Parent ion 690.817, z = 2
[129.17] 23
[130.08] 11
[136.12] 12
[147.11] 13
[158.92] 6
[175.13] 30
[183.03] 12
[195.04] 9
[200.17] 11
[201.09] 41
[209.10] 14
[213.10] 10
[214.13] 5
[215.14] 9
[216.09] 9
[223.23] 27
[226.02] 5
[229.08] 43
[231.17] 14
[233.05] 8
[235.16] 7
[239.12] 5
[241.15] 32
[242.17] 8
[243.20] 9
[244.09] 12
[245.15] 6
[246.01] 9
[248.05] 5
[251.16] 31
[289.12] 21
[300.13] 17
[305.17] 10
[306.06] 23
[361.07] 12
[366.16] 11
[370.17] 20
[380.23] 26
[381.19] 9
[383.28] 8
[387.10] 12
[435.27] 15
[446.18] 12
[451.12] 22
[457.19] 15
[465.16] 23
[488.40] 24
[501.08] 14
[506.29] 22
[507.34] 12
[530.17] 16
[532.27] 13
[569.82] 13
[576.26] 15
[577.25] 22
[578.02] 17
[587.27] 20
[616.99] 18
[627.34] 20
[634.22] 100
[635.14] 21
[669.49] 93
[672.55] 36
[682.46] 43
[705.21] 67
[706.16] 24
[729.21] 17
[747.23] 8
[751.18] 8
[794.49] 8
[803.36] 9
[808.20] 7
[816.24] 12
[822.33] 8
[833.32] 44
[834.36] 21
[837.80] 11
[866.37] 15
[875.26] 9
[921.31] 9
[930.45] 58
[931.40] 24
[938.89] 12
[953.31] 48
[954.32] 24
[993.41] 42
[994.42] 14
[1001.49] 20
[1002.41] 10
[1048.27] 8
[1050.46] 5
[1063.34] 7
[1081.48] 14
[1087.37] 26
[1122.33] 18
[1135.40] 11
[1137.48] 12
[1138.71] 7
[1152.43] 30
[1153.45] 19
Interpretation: VEAQSC(cam)QLC(cam)GTK, 0.99
Theoretical neutral mass: 1379.6173 Da; Share of listed intensity explained: 17%; Bond coverage: 9 of 11; Measured neutral mass: 1379.619 Da
Ion assignments:
y1	147.11
y2	248.05
y3	305.17
y4	465.16
y7	866.37
y8	953.31
y9	1081.48
y10	1152.43
b2	229.08
b3	300.13
b7	803.36
y9-H2O	1063.34
y10-NH3	1135.40
a2	201.09
y8 M+1	954.32
y10 M+1	1153.45

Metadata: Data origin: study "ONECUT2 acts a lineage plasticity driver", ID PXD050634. Sample from Homo sapiens. Experimental condition: treatment: Myc-Trap pull-down (bait ONECUT2-myc); extract: Myc-Trap immunoprecipitate, in-gel tryptic digest. Digestion enzyme: trypsin. Mass spectrometer: Orbitrap Fusion Lumos. MS2 resolution: low (0.5 m/z tolerance).